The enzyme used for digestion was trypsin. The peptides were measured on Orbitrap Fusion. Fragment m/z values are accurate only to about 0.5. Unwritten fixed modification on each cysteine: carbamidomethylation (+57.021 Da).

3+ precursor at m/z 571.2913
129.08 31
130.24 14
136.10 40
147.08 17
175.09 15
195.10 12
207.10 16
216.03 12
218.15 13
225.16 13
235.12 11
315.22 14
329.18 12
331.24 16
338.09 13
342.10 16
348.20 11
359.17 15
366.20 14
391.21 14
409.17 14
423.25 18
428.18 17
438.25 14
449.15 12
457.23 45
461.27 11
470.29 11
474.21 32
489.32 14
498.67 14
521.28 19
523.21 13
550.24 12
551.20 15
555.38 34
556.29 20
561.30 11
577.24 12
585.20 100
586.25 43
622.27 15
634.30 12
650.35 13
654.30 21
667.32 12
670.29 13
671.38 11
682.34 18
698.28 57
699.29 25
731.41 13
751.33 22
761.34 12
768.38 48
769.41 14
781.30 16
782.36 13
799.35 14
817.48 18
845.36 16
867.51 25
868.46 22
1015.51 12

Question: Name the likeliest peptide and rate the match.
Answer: HGFDQIM[+15.9949]VNVSHLAK
Reliability: secure

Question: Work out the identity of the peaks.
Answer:
y1-H2O: 129.08
y1: 147.08
b2: 195.10
y2: 218.15
y3: 331.24
b3: 342.10
b7^2: 423.25
b4: 457.23
y5: 555.38
b5: 585.20
b5+i: 586.25
y6: 654.30
a6: 670.29
b12-H2O^2: 682.34
b6: 698.28
b6+i: 699.29
y7: 768.38
y7+i: 769.41
b7: 845.36
y8: 867.51

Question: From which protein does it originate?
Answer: UTP--glucose-1-phosphate uridylyltransferase (cugP, Q116R9), residues 44 to 58.